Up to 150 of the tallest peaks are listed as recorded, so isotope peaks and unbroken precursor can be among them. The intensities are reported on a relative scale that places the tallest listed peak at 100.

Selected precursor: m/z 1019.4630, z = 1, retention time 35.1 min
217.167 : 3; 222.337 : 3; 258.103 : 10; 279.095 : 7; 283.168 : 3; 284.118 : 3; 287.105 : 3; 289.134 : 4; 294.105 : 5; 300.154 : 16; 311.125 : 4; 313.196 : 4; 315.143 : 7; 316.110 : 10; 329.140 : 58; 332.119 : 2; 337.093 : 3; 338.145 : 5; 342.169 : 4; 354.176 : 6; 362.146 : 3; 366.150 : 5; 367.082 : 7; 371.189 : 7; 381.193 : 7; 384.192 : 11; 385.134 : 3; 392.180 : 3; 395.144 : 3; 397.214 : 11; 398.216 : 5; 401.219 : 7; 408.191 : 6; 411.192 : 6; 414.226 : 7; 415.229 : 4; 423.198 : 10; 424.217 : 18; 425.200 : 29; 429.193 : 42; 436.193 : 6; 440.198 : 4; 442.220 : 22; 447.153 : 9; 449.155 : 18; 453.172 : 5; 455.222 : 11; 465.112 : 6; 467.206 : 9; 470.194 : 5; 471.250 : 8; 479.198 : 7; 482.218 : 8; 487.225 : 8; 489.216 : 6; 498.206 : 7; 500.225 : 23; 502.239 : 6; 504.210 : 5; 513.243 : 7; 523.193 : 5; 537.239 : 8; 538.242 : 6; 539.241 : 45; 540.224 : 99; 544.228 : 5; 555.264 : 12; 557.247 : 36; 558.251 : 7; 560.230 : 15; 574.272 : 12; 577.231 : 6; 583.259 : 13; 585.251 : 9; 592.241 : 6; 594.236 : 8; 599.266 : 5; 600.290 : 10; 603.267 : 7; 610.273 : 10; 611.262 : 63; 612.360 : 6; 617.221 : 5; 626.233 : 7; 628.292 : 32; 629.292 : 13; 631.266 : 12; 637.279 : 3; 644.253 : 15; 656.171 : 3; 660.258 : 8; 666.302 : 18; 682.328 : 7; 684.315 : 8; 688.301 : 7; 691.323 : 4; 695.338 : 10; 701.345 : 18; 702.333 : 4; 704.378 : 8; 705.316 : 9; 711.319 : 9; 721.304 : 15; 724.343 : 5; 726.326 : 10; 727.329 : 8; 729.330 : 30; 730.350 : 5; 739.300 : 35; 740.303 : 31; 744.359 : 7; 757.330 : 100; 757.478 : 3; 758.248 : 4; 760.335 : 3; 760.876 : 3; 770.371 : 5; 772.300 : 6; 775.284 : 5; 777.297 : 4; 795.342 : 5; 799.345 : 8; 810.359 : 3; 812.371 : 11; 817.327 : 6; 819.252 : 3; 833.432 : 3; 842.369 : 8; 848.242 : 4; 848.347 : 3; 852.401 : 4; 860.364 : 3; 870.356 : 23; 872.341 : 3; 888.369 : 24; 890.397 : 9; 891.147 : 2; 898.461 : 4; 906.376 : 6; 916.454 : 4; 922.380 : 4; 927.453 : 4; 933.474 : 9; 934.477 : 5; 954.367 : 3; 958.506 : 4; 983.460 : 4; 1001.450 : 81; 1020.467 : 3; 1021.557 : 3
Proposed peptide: QEALDAEML
Confidence in the match: firm
Formula: C42H70N10O17S; Calculated mass: 1018.4641 Da; Matched intensity: 54%; Species: Homo sapiens; Order taken from the database: Q1-E2
Labelled peaks:
757.33	b7
540.22	b5-NH3
1001.45	precursor-H2O
611.26	b6-NH3
329.14	b3
539.24	b5-H2O
429.19	int. EALD
557.25	b5
739.30	b7-H2O
628.29	b6
740.30	b7-H2O 13C
729.33	a7
425.20	b4-NH3
888.37	b8
870.36	b8-H2O
442.22	b4
424.22	b4-H2O
300.15	int. ALD
560.23	y5-H2O
629.29	b6 13C
600.29	a6
316.11	int. DAE
610.27	b6-H2O
258.10	b2
447.15	int. DAEM
371.19	int. ALDA
414.23	a4
558.25	b5 13C
744.36	y7-H2O
691.32	y6
860.36	a8
392.18	y3
332.12	int. AEM

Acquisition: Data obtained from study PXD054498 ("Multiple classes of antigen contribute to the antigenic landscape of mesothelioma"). The sample was prepared from Homo sapiens. Recorded for this sample: material: pleural effusion cells; clinical group: epithelioid malignant pleural mesothelioma; extract: HLA class I peptides (W6/32 immunoprecipitation). The experiment did not involve protease digestion of the sample. The mass spectrometer was Bruker Daltonics timsTOF series.